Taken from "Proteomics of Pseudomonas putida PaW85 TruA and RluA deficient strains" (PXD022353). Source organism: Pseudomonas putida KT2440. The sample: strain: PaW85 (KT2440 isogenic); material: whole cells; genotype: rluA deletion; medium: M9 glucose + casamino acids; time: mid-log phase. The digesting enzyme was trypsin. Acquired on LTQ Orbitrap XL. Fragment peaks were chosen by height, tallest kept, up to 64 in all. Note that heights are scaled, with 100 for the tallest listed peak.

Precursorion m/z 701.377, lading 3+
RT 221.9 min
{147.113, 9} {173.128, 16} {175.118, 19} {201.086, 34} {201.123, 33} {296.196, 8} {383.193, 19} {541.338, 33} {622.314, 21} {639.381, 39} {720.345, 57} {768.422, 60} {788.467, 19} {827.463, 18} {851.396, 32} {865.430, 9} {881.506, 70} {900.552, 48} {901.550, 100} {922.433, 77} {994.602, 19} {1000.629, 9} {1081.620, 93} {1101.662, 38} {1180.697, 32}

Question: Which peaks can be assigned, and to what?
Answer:
y1 147.113
y5 639.381
y6 768.422
y7 881.506
y8 994.602
y9 1081.620
y10 1180.697
b6 720.345
b7 851.396
b8 922.433
b15^2 865.430
internal SL-28 173.128
internal SL 201.123

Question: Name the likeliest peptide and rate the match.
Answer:
#1 KAMFQNMAVSLIEHELIK (almost certain)

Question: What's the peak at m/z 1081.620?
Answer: Identity of m/z 1081.620: y9 - the last 9 residues (SLIEHELIK), charge 1+.

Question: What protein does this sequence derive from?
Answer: Large ribosomal subunit protein bL17 (rplQ, Q88QL0), residues 18 to 35.

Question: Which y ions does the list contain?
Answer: y1, y5, y6, y7, y8, y9 and y10.

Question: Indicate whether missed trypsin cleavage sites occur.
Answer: The peptide has 1, after K1.